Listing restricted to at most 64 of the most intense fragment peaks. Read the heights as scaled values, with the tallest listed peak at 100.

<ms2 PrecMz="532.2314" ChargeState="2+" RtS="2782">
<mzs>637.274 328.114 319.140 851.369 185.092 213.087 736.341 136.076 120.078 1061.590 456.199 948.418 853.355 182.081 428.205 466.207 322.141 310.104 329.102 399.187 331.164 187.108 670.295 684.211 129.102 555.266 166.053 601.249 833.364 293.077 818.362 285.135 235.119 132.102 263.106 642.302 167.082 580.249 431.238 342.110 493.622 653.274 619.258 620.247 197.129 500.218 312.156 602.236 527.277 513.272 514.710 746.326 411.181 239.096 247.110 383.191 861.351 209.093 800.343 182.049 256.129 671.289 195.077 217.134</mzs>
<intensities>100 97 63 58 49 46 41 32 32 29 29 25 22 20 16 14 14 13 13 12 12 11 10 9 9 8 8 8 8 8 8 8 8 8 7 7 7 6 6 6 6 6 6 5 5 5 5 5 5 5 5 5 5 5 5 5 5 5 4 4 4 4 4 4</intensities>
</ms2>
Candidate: DPDVGNFHY - secure, 99%
Chemical formula: C48H62N12O16
Calculated mass: 1062.4407 Da
Explained intensity: 62%
Bond coverage: 8 of 8
Observed mass: 1062.448 Da
Assignments: imm(Y) 136.076; y(1) 182.081; a(2) 185.092; b(2)-H2O 195.077; b(2) 213.087; internal FH 285.135; b(3)-H2O 310.104; internal PDV 312.156; y(2) 319.140; b(3) 328.114; internal GNFH 456.199; y(3) 466.207; y(4) 580.249; y(5)-NH3 620.247; y(5) 637.274; y(6) 736.341; y(7)-H2O 833.364; y(7) 851.369; y(8) 948.418

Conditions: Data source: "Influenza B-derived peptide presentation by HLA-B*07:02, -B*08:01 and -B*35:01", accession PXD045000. The sample derives from Homo sapiens. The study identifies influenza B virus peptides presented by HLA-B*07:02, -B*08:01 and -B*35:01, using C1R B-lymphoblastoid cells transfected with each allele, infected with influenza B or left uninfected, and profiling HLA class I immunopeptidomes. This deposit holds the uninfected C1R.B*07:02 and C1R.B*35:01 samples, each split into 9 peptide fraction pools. Experimental condition: strain: C1R.B*35:01; material: B-lymphoblastoid cells; genotype: transfected with HLA-B*35:01; treatment: uninfected; extract: HLA class I peptides immunopurified with W6/32 antibody; fraction: pool 6. Undigested sample; no protease applied. Instrument | Q Exactive.